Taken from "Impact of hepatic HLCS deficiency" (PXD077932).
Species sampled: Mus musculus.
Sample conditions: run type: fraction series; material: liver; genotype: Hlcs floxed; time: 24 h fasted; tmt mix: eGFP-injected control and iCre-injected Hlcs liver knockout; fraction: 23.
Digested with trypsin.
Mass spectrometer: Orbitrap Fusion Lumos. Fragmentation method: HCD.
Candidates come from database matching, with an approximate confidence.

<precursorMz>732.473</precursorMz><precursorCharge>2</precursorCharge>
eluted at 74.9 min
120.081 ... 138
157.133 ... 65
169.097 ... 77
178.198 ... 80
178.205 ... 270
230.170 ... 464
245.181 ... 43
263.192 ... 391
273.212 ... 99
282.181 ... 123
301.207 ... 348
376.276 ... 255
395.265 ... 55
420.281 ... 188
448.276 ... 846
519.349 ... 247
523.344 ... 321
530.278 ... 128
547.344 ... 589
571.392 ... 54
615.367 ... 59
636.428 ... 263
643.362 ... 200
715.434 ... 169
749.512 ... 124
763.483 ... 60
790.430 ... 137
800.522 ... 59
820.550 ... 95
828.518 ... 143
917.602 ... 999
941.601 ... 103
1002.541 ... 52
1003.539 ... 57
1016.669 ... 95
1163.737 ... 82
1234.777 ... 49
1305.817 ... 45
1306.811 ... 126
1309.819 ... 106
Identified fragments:
917.602,y6
448.276,b2
547.344,b3
230.170,cleaved tag
301.207,b1
523.344,y2
636.428,y3
376.276,y1
519.349,a3
420.281,a2
715.434,b5
828.518,b6
120.081,imm(F)
749.512,y4
282.181,internal PAI
941.601,b7
273.212,a1
820.550,y5
1016.669,y7
1163.737,y8
169.097,internal PA
800.522,a6
395.265,internal PAIL
Putative IDs:
#1 (+229.16)-AFVPAILFK(+229.16) - firm, 99%
Modifications: a TMT 6/10/11-plex tag on the N-terminus and a TMT 6/10/11-plex tag on K9
Elemental formula: C68[13C]8H120N12[15N]2O14
Calculated mass: 1462.9318 Da
Explained intensity: 75%
Source protein: Regulator of nonsense transcripts 2 (Upf2, A2AT37)
Residues: 475-483
Measured neutral mass: 1462.931 Da
Order taken from the database: none